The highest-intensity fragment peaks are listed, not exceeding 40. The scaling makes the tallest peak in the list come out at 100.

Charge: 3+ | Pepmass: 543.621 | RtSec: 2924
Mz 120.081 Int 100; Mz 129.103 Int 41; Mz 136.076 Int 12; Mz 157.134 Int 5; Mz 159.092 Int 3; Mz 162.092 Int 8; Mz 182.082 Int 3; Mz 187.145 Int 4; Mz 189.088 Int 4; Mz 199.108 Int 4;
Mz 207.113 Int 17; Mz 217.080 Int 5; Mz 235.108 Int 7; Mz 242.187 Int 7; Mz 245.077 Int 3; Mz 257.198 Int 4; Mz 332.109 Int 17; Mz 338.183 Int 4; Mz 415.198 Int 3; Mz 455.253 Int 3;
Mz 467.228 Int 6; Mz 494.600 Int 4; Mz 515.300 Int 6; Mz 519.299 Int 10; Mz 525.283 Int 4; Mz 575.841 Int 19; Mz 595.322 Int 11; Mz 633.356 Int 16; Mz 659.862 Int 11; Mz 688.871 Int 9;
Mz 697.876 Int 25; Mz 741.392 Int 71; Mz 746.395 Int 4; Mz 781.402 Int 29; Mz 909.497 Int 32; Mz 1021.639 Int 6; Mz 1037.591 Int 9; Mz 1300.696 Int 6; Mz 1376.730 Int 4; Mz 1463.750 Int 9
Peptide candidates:
1. FSEDIKKWKERY, confident, 99%
Calculated mass: 1627.8358 Da; Share of listed intensity explained: 78%; Backbone bonds with an ion: 11 of 11; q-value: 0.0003; Species: Homo sapiens
Annotated peaks:
immonium F 120.081
immonium Y 136.076
immonium W 159.092
y1+ 182.082
a2+ 207.113
b2+ 235.108
internal-IK 242.187
internal-ED 245.077
internal-KK 257.198
internal-SED 332.109
y2+ 338.183
y6++ 455.253
y3+ 467.228
y11+++ 494.600
y7++ 519.299
y8++ 575.841
y4+ 595.322
y9++ 633.356
y10-H2O++ 688.871
y10++ 697.876
y11++ 741.392
y5+ 781.402
y6+ 909.497
y7+ 1037.591
y10-H2O+ 1376.730

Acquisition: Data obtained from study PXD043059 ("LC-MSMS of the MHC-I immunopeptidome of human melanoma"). The material is from Homo sapiens. Recorded for this sample: extract: MHC class I immunoprecipitated peptides. Was there a digestion step? No, the peptides were measured without protease treatment. MS/MS acquired on orbitrap.